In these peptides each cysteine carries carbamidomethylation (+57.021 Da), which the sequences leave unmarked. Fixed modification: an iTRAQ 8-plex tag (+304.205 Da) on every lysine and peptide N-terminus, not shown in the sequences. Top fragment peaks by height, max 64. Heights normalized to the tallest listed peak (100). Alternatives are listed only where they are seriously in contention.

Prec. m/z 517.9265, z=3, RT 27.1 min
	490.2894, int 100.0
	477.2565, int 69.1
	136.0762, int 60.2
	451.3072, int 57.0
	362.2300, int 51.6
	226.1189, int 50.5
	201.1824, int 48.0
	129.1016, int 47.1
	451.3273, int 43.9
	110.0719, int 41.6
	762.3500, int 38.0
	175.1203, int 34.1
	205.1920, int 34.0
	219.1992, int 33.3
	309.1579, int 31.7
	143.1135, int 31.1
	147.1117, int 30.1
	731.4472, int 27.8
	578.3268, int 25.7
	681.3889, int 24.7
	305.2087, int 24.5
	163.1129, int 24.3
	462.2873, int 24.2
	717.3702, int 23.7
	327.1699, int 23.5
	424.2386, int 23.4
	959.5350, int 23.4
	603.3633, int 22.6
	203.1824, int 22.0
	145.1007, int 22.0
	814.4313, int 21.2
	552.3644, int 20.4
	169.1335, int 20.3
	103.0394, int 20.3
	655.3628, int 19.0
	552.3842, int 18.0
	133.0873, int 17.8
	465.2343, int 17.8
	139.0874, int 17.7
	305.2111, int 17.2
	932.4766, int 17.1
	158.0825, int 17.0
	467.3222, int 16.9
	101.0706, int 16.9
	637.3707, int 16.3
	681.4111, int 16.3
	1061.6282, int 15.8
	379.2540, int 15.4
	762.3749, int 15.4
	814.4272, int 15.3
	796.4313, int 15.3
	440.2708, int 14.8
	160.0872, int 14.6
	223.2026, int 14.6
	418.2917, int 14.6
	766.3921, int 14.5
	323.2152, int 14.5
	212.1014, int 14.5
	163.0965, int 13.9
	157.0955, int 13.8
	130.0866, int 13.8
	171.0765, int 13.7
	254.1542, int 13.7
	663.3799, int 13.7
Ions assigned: y1 175.1203 | y7 717.3702 | y8 814.4272 | b1 465.2343 | b2 578.3268 | b5 932.4766
Match: CLCPPGFSGPR
Reliability: fairly confident
Other contenders: none found
Modified residues: only the fixed ones; Molecular formula: C60[13C]7H106N19[15N]O18S2; Calculated monoisotopic mass: 1550.7641 Da; Precursor error: -4.1 ppm; Bond coverage: 6 of 10; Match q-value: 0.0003; Precursor neutral mass: 1550.758 Da

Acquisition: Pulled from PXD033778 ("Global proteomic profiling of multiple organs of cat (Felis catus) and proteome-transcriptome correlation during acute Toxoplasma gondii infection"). The sample was obtained from Felis catus. Sample conditions: time: 7 days post-infection. Protease used: trypsin. Mass spectrometer used: TripleTOF 5600.